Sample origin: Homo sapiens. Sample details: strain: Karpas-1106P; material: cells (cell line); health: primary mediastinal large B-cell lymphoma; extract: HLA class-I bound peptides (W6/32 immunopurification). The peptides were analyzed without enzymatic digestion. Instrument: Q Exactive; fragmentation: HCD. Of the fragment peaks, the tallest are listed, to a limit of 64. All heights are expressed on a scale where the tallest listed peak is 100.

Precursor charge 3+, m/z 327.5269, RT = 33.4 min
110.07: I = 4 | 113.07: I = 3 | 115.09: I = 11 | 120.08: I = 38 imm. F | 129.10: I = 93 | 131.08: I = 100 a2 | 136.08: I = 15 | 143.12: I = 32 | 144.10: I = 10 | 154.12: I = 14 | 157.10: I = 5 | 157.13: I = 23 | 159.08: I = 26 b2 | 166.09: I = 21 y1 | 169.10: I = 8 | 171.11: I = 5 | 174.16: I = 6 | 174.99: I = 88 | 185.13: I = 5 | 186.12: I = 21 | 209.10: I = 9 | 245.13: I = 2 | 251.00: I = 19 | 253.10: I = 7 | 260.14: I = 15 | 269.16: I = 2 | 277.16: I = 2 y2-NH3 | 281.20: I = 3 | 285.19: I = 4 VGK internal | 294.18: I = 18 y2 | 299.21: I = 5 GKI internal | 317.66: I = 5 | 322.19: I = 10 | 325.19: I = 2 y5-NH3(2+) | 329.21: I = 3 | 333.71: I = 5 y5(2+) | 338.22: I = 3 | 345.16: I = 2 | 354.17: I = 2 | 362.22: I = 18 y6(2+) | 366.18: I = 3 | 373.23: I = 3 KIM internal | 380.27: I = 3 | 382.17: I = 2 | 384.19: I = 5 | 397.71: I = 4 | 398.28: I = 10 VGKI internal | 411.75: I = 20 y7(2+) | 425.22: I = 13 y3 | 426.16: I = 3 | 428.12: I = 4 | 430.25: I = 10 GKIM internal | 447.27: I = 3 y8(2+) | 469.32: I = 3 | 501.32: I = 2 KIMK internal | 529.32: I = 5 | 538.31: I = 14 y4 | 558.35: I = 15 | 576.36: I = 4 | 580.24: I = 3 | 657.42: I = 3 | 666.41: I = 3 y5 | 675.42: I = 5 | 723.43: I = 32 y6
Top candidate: SAVGKIMKF
How sure: 99%
Modified residues: none
Formula: C45H77N11O11S
Error: +6.5 ppm
Share of listed intensity explained: 42%
Bond coverage: 8 of 8
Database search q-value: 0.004
Protein: Importin-5 (IPO5, O00410)
Position in protein: 974-982
Organism: Homo sapiens
Order taken from the database: none